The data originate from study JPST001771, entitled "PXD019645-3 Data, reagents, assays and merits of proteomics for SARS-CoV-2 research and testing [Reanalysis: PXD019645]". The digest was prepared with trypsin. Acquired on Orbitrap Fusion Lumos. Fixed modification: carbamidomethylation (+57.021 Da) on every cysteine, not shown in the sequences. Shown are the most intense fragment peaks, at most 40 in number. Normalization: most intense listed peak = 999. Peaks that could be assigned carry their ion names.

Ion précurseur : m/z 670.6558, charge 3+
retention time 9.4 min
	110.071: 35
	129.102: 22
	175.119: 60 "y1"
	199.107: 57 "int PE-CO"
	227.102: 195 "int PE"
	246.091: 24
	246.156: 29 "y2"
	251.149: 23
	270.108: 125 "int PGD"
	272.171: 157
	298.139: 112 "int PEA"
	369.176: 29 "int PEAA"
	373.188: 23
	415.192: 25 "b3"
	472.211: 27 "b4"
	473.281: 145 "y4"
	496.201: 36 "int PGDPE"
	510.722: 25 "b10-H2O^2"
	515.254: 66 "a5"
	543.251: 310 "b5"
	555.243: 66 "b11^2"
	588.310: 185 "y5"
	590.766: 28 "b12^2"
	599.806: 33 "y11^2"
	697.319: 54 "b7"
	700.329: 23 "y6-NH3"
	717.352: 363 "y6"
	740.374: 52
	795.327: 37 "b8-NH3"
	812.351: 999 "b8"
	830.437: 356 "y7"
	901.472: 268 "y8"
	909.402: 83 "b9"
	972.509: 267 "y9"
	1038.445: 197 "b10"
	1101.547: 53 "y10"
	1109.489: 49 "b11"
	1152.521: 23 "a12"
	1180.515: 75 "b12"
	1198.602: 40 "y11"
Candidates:
1. REEGAPGDPEAALEDNLAR | very strong
Mass error: +0.3 ppm | Explained intensity: 93% | Order not shown by the fragments: R1-E3, P6-G7, N16-L17